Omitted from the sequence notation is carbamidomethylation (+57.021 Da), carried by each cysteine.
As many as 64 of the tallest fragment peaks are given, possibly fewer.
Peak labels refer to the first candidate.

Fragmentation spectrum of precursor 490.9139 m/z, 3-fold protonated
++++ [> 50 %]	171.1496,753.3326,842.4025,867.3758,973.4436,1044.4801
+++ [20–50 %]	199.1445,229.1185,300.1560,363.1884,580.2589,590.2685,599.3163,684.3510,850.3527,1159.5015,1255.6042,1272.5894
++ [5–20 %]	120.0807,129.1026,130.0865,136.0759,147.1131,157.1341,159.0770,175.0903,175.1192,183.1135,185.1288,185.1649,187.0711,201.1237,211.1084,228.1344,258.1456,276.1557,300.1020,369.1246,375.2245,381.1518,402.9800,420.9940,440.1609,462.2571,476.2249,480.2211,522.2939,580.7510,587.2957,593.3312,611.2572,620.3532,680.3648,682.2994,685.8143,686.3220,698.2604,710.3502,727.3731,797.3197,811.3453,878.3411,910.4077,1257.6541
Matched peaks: 129.1026: y1-H2O | 130.0865: y1-NH3 | 147.1131: y1 | 159.0770: DA-CO internal | 171.1496: a2 | 187.0711: DA internal | 199.1445: b2 | 201.1237: LD-CO internal | 229.1185: LD internal | 258.1456: y2-H2O | 276.1557: y2 | 300.1560: LDA internal | 363.1884: y3 | 381.1518: DQH internal | 462.2571: y4 | 480.2211: DQHV internal | 580.2589: y10²⁺ | 599.3163: y5 | 710.3502: y6-NH3 | 727.3731: y6 | 842.4025: y7 | 973.4436: y8 | 1044.4801: y9 | 1159.5015: y10 | 1272.5894: y11
Match: VVLDAMDQHVSEK
Confidence: 99%
Not ruled out: n/a
PTMs: none
Error: +1.0 ppm
Share of listed intensity explained: 56%
Backbone bonds with an ion: 11 of 12
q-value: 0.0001
Source protein: Protein zer-1 homolog (LOC113496123, A0A7E5VSB4)
Protein positions: 387-399
Neutral mass: 1469.720 Da
Order not shown by the fragments: none

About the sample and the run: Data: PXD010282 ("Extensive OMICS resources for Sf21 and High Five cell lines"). The study covers Spodoptera frugiperda and Trichoplusia ni. Sample details: strain: High Five; material: cells; extract: tryptic peptides, high pH reversed-phase prefractionated; method: MaxQuant Andromeda peak list, HCD FTMS. The proteins underwent trypsin digestion. Processing: isotope clusters collapsed and converted to charge 1; other peaks left as measured.